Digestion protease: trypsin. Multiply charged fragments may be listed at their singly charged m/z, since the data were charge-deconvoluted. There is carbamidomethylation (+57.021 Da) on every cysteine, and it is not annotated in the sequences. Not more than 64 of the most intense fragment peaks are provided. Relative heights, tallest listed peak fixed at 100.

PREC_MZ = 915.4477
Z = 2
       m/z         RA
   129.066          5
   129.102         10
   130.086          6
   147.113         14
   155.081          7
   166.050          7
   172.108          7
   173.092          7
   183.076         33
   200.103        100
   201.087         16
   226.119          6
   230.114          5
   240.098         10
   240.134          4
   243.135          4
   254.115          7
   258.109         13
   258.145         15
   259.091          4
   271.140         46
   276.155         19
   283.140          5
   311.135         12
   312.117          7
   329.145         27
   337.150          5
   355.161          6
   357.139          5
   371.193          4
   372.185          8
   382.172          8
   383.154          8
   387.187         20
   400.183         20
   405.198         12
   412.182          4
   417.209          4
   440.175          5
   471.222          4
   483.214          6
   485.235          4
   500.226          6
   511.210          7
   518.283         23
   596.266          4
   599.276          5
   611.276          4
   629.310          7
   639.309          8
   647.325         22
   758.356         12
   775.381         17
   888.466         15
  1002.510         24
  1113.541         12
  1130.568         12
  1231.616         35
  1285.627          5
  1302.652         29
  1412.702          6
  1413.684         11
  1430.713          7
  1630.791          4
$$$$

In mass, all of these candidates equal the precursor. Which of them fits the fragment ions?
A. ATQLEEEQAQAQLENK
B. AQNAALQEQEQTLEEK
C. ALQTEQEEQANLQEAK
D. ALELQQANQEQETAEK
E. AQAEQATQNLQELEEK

Option E.

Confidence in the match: 0.99
Fragment matches:
* 200.10 = b2
* 271.14 = b3
* 1231.62 = y10
* 183.08 = b2-NH3
* 1302.65 = y11
* 329.15 = internal QAE
* 1002.51 = y8
* 518.28 = y4
* 647.33 = y5
* 387.19 = y3-H2O
* 400.18 = b4
* 276.16 = y2
* 775.38 = y6
* 201.09 = internal AE
* 258.15 = y2-H2O
* 888.47 = y7
* 147.11 = y1
* 258.11 = internal EQ
* 1130.57 = y9
* 1113.54 = y9-NH3
* 405.20 = y3
* 311.14 = internal QAE-H2O
* 758.36 = y6-NH3
* 1413.68 = y12-NH3
* 129.10 = y1-H2O
* 240.10 = internal EQ-H2O
* 372.19 = a4
* 383.15 = b4-NH3
* 382.17 = b4-H2O
* 629.31 = y5-H2O
* 173.09 = internal AT
* 1430.71 = y12
* 155.08 = internal AT-H2O
* 254.12 = b3-NH3
* 172.11 = a2
* 511.21 = b5-NH3
* 1412.70 = y12-H2O
* 130.09 = y1-NH3
* 1285.63 = y11-NH3
* 599.28 = b6
* 230.11 = internal TQ
* 371.19 = internal LQE
* 259.09 = internal EE
* 485.24 = internal NLQE
* 243.14 = internal EL
* 1630.79 = y14